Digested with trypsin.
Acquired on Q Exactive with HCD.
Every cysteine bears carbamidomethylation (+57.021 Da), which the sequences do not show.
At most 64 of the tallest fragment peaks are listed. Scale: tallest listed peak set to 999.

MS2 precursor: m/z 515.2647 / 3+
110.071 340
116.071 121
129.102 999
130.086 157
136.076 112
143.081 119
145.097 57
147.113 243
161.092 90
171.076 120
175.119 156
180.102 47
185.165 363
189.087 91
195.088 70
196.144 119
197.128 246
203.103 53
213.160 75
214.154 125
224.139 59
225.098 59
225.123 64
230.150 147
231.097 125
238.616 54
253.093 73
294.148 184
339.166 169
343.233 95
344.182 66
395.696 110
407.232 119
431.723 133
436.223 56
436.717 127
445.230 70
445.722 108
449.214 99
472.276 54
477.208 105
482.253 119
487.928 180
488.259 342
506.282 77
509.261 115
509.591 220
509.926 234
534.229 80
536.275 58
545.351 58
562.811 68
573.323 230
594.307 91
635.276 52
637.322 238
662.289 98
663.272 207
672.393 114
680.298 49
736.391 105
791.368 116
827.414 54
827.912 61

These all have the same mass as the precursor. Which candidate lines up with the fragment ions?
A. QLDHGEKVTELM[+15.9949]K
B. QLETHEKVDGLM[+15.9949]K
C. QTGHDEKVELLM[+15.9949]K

Pick A, QLDHGEKVTELM[+15.9949]K.

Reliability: almost certain
Assigned peaks:
immonium H: 110.07
y1-H2O: 129.10
y1-NH3: 130.09
y1: 147.11
int HG: 195.09
int TE-CO: 203.10
a2: 214.15
b2-H2O: 224.14
int DH-CO: 225.10
b2-NH3: 225.12
y2-CH4SO: 230.15
int TE: 231.10
b4-H2O^2: 238.62
int DH: 253.09
y2: 294.15
b3-H2O: 339.17
y3-CH4SO: 343.23
int TEL: 344.18
b7-H2O^2: 395.70
y3: 407.23
b8-H2O^2: 445.23
b8-NH3^2: 445.72
y4-CH4SO: 472.28
b4-NH3: 477.21
y8-H2O^2: 488.26
p-H2O^3: 509.26
p-NH3^3: 509.59
p-NH3^3+i: 509.93
b5-NH3: 534.23
y4: 536.28
y5-CH4SO: 573.32
y10^2: 594.31
y5: 637.32
b6-H2O: 662.29
b6-NH3: 663.27
y6-CH4SO: 672.39
b6: 680.30
y6: 736.39
b7-NH3: 791.37